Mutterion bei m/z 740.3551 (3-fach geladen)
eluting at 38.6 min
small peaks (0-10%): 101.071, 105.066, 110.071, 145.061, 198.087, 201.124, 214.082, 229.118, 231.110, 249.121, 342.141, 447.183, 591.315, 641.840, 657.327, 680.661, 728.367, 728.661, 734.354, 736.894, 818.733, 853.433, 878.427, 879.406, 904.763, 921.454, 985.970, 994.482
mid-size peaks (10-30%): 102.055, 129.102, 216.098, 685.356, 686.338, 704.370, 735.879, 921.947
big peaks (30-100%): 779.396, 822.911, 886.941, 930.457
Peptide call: GSSQSQSSTSTATRPGPAGMAPR
How sure: very high, 99%
Calculated mass: 2218.0397 Da
Error: +1.7 ppm
Explained intensity: 77%
Peak assignments: 853.433 is y9, 591.315 is y12^2+, 641.840 is y13^2+, 685.356 is y14^2+, 735.879 is y15^2+, 779.396 is y16^2+, 822.911 is y17^2+, 886.941 is y18^2+, 930.457 is y19^2+, 994.482 is y20^2+, 145.061 is b2, 447.183 is b5, 229.118 is y4-NH3^2+, 878.427 is y18-NH3^2+, 921.454 is y19-H2O^2+, 921.947 is y19-NH3^2+, 985.970 is y20-NH3^2+, 214.082 is b3-H2O, 342.141 is b4-H2O, 734.354 is p-H2O^3+, 198.087 is int(SQ-H2O), 216.098 is int(SQ), 101.071 is imm Q

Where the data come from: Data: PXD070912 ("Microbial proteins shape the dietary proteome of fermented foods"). The sample: material: tempeh; extract: SDS lysate, S-Trap tryptic peptides. Proteins were subjected to digestion with trypsin. Precursors were fragmented using HCD; instrument: Orbitrap Exploris 480.